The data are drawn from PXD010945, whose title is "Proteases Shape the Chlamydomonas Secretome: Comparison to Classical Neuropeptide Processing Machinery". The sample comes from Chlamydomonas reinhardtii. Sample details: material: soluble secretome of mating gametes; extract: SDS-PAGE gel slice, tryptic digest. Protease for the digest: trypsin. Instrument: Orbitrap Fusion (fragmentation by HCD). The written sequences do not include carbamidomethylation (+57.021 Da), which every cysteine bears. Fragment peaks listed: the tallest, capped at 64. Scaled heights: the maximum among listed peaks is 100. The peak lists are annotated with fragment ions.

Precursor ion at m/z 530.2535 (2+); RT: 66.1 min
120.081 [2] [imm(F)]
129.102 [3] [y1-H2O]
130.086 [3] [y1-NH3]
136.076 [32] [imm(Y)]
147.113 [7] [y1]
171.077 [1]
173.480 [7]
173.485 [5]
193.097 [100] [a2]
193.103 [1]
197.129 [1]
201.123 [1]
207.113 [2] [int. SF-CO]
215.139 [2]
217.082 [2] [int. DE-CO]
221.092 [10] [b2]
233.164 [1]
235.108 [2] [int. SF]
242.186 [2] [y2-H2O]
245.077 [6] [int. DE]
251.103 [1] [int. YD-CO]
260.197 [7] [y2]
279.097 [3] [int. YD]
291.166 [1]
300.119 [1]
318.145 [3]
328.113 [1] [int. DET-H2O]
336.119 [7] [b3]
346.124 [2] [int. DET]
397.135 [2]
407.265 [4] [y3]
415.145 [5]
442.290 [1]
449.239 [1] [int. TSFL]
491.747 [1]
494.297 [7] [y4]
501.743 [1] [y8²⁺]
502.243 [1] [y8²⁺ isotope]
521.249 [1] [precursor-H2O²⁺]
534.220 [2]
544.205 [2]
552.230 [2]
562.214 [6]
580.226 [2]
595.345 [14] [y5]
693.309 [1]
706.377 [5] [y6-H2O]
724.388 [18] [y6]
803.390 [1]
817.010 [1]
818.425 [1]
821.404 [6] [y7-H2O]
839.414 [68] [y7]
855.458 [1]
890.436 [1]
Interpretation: GYDETSFLK
Probability correct: 0.99
Modifications: none | Explained intensity: 86% | Order not shown by the fragments: none